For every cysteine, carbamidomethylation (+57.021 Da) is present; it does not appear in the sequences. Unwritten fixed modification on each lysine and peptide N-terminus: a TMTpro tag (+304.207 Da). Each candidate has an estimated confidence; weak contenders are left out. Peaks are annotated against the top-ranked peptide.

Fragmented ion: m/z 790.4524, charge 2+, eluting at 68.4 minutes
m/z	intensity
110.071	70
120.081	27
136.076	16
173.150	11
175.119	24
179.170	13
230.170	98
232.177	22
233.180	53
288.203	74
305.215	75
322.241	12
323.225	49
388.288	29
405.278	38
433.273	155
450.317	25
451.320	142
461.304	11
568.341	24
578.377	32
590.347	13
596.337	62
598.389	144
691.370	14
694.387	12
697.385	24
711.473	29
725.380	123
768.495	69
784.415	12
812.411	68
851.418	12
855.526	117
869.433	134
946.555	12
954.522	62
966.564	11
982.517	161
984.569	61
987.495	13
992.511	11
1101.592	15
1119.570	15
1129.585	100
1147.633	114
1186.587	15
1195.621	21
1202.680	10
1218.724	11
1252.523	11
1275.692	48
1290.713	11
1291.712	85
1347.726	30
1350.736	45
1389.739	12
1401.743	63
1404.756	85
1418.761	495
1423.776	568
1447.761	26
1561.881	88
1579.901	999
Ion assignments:
mz,ion
451.320,y_1 +K
598.389,y_2 +F
711.473,y_3 +I
768.495,y_4 +G
855.526,y_5 +S
984.569,y_6 +E
1147.633,y_7 +Y
433.273,b_1 +Q
596.337,b_2 +Y
725.380,b_3 +E
812.411,b_4 +S
869.433,b_5 +G
982.517,b_6 +I
1129.585,b_7 +F
966.564,y_6-H2O
851.418,b_5-H2O
405.278,a_1
568.341,a_2
697.385,a_3
784.415,a_4
954.522,a_6
1101.592,a_7
1579.901,p
120.081,imm F
136.076,imm Y
305.215,cleaved tag
Ranking:
1) QYESGIFK	0.99
PTMs: only the fixed ones
Chemical formula: C61[13C]14H116N12[15N]4O20
Bond coverage: 7 of 7
From protein: Uridine 5'-monophosphate synthase (Umps, A0ABK0M2N2)

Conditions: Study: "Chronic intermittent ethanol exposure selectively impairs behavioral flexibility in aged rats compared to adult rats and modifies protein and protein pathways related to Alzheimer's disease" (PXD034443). In terms of species, the sample is from Rattus norvegicus. Sample conditions: material: hippocampus; time: young adult (8 weeks old at start); tmt mix: ethanol gavage and water gavage rats; fraction: 6. The protease used was trypsin. Acquired on Q Exactive HF.